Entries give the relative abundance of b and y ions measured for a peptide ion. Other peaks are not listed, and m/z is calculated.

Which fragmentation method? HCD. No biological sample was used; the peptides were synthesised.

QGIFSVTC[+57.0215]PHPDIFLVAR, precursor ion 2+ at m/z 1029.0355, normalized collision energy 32
• 175.119; 13 <y1>
• 186.087; 13 <b2>
• 246.156; 5 <y2>
• 299.171; 34 <b3>
• 345.224; 3 <y3>
• 446.240; 8 <b4>
• 458.309; 3 <y4>
• 582.830; 3 <y10^2+>
• 605.377; 7 <y5>
• 662.845; 4 <y11^2+>
• 713.369; 11 <y12^2+>
• 718.461; 27 <y6>
• 762.903; 4 <y13^2+>
• 806.419; 4 <y14^2+>
• 879.953; 15 <y15^2+>
• 930.541; 66 <y8>
• 936.495; 4 <y16^2+>
• 1067.600; 13 <y9>
• 1127.530; 4 <b10>
• 1164.652; 100 <y10>
• 1324.683; 24 <y11>
• 1425.731; 44 <y12>
• 1524.799; 4 <y13>
• 1611.831; 8 <y14>

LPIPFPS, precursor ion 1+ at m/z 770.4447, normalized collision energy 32
• 203.103; 100 <y2>
• 211.144; 22 <b2>
• 324.228; 8 <b3>
• 350.171; 7 <y3>
• 421.281; 6 <b4>
• 447.224; 32 <y4>
• 560.308; 4 <y5>
• 568.349; 8 <b5>
• 657.361; 2 <y6>

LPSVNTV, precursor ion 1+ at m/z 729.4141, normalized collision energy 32
• 211.144; 63 <b2>
• 219.134; 12 <y2>
• 298.176; 100 <b3>
• 333.177; 8 <y3>
• 397.245; 54 <b4>
• 511.287; 63 <b5>
• 612.335; 28 <b6>
• 616.330; 99 <y6>

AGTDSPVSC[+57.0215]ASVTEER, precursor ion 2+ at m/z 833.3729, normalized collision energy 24
• 175.119; 6 <y1>
• 230.114; 5 <b3>
• 304.162; 11 <y2>
• 345.140; 11 <b4>
• 432.173; 31 <b5>
• 433.204; 10 <y3>
• 529.225; 4 <b6>
• 534.252; 35 <y4>
• 617.790; 68 <y11^2+>
• 628.294; 19 <b7>
• 633.320; 10 <y5>
• 661.306; 28 <y12^2+>
• 715.326; 7 <b8>
• 718.820; 4 <y13^2+>
• 720.352; 26 <y6>
• 769.344; 6 <y14^2+>
• 791.389; 23 <y7>
• 797.854; 5 <y15^2+>
• 875.356; 6 <b9>
• 946.393; 6 <b10>
• 951.420; 30 <y8>
• 1033.426; 3 <b11>
• 1038.452; 73 <y9>
• 1132.494; 6 <b12>
• 1137.521; 12 <y10>
• 1233.542; 3 <b13>
• 1234.573; 100 <y11>
• 1321.605; 18 <y12>
• 1362.584; 2 <b14>
• 1436.632; 4 <y13>
• 1491.627; 2 <b15>

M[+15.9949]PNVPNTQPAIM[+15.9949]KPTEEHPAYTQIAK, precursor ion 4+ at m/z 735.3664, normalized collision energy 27
• 147.113; 9 <y1>
• 218.150; 9 <y2>
• 245.095; 14 <b2>
• 359.138; 9 <b3>
• 446.250; 32 <y8^2+>
• 458.207; 50 <b4>
• 579.301; 9 <y10^2+>
• 681.019; 50 <y18^3+>
• 683.324; 5 <b18^3+>
• 723.404; 9 <y6>
• 742.873; 32 <y13^2+>
• 757.388; 5 <y20^3+>
• 770.350; 9 <b7>
• 806.920; 9 <y14^2+>
• 827.753; 100 <y22^3+>
• 860.776; 9 <y23^3+>
• 880.438; 23 <y15^2+>
• 891.493; 41 <y8>
• 898.409; 18 <b8>
• 936.980; 9 <y16^2+>
• 972.498; 5 <y17^2+>
• 1021.025; 68 <y18^2+>